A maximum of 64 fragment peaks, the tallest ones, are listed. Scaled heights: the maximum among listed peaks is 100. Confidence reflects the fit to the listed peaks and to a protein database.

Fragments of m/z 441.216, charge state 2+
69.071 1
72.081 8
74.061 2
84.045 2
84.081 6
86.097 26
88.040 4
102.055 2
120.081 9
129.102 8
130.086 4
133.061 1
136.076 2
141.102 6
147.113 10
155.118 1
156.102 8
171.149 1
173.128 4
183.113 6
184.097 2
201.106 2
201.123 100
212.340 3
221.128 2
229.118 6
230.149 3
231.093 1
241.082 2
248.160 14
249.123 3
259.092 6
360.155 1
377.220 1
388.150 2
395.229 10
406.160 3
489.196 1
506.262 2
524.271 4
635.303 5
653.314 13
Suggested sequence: DIEEFTK
Assignment confidence: near certain
Also possible: n/a
Modifications: none | Formula: C39H60N8O15 | Matched intensity: 83% | Bonds covered: 5 of 6 | From protein: Phosphoketolase (FTRO_0080320, A0A3F3H105) | Protein positions: 804-810 | Observed mass: 880.417 Da
Ions assigned: 201.123 is a2 | 86.097 is imm. L/I | 248.160 is y2 | 653.314 is y5 | 147.113 is y1 | 395.229 is y3 | 120.081 is imm. F | 129.102 is y1-H2O | 259.092 is int. EE | 229.118 is b2 | 84.081 is imm. K-NH3 | 635.303 is y5-H2O | 88.040 is a1 | 130.086 is y1-NH3 | 524.271 is y4 | 230.149 is y2-H2O | 249.123 is int. FT | 406.160 is int. EEF | 388.150 is int. EEF-H2O | 221.128 is int. FT-CO | 506.262 is y4-H2O | 74.061 is imm. T | 84.045 is imm. E-H2O | 102.055 is imm. E | 241.082 is int. EE-H2O | 377.220 is y3-H2O

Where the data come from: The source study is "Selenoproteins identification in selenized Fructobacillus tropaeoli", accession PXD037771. Sample organism: Fructobacillus tropaeoli. Sample details: strain: CRL 2034; material: cell-free extract; medium: MRSf; time: 24 h growth; extract: size-exclusion chromatography selenium peak fraction, trypsin digest. The digestion used trypsin. Acquisition details: instrument Q Exactive HF, fragmentation HCD.